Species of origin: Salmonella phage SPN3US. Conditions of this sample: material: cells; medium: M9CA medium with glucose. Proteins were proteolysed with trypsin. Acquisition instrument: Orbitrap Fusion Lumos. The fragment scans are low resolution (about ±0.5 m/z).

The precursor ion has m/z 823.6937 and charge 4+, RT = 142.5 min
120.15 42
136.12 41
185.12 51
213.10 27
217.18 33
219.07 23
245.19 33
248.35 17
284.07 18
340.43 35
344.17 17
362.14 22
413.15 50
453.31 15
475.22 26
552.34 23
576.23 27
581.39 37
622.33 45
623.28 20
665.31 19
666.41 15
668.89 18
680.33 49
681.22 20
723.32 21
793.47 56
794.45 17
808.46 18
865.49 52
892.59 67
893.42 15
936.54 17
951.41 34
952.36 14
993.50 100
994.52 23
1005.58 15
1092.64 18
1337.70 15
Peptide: VLPELLQVLPDAEYFVEPFVGAGSVFLNTK, firm, 99%
Modifications: none; Calculated mass: 3290.7479 Da; Error: -0.7 ppm; Source protein: site-specific DNA-methyltransferase (adenine-specific) (SPN3US_0105, G5DEJ8); Residues: 7-36; Measured neutral mass: 3290.746 Da; Order not shown by the fragments: V1-L2, P3-L5, P10-E17, P18-F19, S24-V25, N28-K30
Annotation:
| m/z | ion |
|---|---|
| 362.14 | y3 |
| 475.22 | y4 |
| 622.33 | y5 |
| 808.46 | y7 |
| 865.49 | y8 |
| 936.54 | y9 |
| 993.50 | y10 |
| 1092.64 | y11 |
| 668.89 | y13++ |
| 213.10 | b2 |
| 552.34 | b5 |
| 665.31 | b6 |
| 793.47 | b7 |
| 892.59 | b8 |
| 1005.58 | b9 |
| 344.17 | y3-H2O |
| 185.12 | a2 |
| 120.15 | immonium F |
| 136.12 | immonium Y |
| 623.28 | y5 isotope |
| 794.45 | b7 isotope |
| 893.42 | b8 isotope |
| 994.52 | y10 isotope |